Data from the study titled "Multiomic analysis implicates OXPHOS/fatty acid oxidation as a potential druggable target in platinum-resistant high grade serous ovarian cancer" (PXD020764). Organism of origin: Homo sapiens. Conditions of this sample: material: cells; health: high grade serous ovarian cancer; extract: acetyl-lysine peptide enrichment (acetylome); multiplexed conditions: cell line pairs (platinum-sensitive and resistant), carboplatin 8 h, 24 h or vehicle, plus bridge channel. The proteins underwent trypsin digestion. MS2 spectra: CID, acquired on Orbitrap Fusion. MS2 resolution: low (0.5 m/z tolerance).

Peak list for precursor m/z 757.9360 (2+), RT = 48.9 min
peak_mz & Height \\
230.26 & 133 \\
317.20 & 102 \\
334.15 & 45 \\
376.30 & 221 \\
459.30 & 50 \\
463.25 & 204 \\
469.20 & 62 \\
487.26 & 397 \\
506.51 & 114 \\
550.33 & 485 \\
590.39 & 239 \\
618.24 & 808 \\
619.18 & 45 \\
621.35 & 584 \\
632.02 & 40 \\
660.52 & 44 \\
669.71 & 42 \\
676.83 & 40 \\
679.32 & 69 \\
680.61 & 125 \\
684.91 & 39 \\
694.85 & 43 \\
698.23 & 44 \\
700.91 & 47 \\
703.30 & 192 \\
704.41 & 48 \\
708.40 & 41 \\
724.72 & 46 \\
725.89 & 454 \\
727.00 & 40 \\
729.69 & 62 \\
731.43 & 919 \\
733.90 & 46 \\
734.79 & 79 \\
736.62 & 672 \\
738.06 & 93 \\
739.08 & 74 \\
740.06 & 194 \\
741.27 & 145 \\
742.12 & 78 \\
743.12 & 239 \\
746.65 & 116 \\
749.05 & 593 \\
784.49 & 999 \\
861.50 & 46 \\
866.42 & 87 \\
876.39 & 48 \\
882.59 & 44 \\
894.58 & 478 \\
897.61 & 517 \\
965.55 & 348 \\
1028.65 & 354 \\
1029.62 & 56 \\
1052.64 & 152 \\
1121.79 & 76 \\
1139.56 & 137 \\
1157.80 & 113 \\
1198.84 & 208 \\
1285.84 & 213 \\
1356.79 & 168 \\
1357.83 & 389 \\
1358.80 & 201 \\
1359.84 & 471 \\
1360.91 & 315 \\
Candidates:
#1 [+229.1629]-SK[+42.0106]MIYASSK[+229.1629], near certain
Mods: a TMT 6/10/11-plex tag on the N-terminus, acetylation on K2 and a TMT 6/10/11-plex tag on K9
Explained intensity: 60%
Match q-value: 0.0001
Neutral mass: 1513.857 Da
Interpreted peaks:
376.30	y1
463.25	y2
550.33	y3
621.35	y4
784.49	y5
897.61	y6
1028.65	y7
1198.84	y8
317.20	b1
487.26	b2
618.24	b3
731.43	b4
894.58	b5
965.55	b6
1052.64	b7
1139.56	b8
469.20	b2-H2O
876.39	b5-H2O
1121.79	b8-H2O
459.30	a2
590.39	a3
866.42	a5
749.05	prec-H2O 2+
619.18	b3 M+1
1029.62	y7 M+1